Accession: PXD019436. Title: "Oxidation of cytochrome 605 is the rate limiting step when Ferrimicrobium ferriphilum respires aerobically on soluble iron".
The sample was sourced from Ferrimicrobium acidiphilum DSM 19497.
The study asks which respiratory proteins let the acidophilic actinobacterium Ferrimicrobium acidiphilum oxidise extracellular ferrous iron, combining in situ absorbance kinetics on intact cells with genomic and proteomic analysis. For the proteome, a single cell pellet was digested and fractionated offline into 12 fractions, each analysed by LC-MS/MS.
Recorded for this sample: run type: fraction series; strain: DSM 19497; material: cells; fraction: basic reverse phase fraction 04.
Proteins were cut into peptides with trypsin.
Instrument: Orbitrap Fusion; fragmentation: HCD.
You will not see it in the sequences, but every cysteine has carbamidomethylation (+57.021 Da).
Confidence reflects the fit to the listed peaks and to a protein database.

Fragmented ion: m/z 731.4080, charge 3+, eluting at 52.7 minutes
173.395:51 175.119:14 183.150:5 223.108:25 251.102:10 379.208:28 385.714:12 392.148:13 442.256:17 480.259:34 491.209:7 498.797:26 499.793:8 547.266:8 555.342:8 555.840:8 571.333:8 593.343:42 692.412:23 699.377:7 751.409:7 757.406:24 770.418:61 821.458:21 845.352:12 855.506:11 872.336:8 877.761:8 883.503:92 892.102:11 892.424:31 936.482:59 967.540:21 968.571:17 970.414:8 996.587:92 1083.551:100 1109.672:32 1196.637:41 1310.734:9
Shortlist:
- RLATEAGALLIFDEVITGFR (prob. 0.99)
Chemical formula: C100H162N26O29
Theoretical neutral mass: 2191.2001 Da
Share of listed intensity explained: 73%
Bond coverage: 12 of 19
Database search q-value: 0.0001
Protein's organism: Ferrimicrobium acidiphilum
Neutral mass: 2191.202 Da
Order not shown by the fragments: R1-G7, G18-F19
Peak identities: 1083.551 (y(9)), 996.587 (b(10)), 883.503 (b(9)), 770.418 (b(8)), 936.482 (y(8)), 593.343 (y(5)), 1196.637 (y(10)), 480.259 (y(4)), 1109.672 (b(11)), 379.208 (y(3)), 498.797 (b(10)^2), 692.412 (y(6)), 821.458 (y(7)), 442.256 (b(9)^2), 175.119 (y(1)), 392.148 (internal-FDE), 385.714 (b(8)^2), 855.506 (a(9)), 555.840 (b(11)^2 isotope), 555.342 (b(11)^2), 699.377 (b(7))